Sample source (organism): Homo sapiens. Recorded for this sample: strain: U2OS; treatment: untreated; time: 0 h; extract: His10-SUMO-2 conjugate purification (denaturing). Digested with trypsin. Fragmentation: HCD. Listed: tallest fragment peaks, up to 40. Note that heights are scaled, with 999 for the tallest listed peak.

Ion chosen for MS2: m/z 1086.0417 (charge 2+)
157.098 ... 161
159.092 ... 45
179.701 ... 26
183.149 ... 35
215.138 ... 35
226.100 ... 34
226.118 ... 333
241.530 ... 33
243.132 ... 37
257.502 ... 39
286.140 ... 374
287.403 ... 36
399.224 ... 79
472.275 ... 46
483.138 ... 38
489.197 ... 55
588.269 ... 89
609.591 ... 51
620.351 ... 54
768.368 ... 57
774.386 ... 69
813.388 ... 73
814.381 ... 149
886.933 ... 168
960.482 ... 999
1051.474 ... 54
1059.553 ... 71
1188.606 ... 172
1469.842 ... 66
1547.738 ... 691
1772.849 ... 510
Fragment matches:
y5 620.351
y9 960.482
y10 +V 1059.553
y11 +E 1188.606
y14 +PDF 1547.738
y14^2 774.386
y16 +PQ 1772.849
y16^2 886.933
b1 +(carb)-L 157.098
b2 +E 286.140
b3 +I 399.224
int PQ 226.118
int PDFE 489.197
int PDFEV 588.269
Best match: (carb)-LEIPQPDFEVPGADC(cam)LLSK
Est. probability: 90%
PTMs: carbamylation on the N-terminus and carbamidomethylation on C15
Chemical formula: C96H151N23O32S
Mass error: +3.3 ppm
Intensity explained: 82%
Bond coverage: 8 of 18
Taxon: Homo sapiens
Precursor neutral mass: 2170.069 Da
Order taken from the database: P4-Q5, P6-F8, P11-D14, C15-K19